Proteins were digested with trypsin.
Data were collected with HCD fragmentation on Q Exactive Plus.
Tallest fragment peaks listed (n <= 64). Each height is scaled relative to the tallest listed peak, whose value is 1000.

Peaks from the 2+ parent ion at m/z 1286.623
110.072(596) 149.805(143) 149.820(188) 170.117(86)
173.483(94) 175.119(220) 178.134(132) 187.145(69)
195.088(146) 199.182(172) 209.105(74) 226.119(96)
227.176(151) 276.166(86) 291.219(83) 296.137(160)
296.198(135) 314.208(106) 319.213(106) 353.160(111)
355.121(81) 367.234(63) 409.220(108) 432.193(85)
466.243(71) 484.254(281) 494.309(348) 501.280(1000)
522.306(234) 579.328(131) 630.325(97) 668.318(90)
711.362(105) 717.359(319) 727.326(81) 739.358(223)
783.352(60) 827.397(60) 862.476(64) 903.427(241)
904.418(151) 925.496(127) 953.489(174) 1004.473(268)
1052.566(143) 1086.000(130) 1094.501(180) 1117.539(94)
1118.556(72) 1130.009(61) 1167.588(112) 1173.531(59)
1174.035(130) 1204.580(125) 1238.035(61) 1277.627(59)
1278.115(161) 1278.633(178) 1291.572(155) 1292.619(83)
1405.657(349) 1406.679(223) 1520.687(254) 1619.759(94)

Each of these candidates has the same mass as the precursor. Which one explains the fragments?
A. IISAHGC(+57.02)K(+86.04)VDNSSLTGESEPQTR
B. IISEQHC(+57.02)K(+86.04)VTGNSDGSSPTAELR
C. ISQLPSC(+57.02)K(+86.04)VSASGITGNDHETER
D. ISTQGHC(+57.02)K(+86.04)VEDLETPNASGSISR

The answer is A.

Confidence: high
Peak assignments: imm. H = 110.072, y1 = 175.119, int HG = 195.088, a2 = 199.182, int AH = 209.105, int PQ = 226.119, b2 = 227.176, y2 = 276.166, int SAH = 296.137, b3-H2O = 296.198, b3 = 314.208, int SAHG = 353.160, int HGC(+57.02) = 355.121, b4-H2O = 367.234, int ISAH = 409.220, int GC(+57.02)K(+86.04) = 432.193, y4-NH3 = 484.254, a5 = 494.309, y4 = 501.280, b5 = 522.306, b6 = 579.328, y5 = 630.325, a7 = 711.362, y6 = 717.359, b7 = 739.358, y8 = 903.427, a8 = 925.496, b8 = 953.489, y9 = 1004.473, b9 = 1052.566, y19-NH3^2 = 1086.000, y19^2 = 1094.501, y10 = 1117.539, y20^2 = 1130.009, b10 = 1167.588, y21^2 = 1173.531, y21^2 M+1 = 1174.035, y11 = 1204.580, parent-H2O^2 = 1277.627, parent-NH3^2 = 1278.115, y13 = 1405.657, y14 = 1520.687, y15 = 1619.759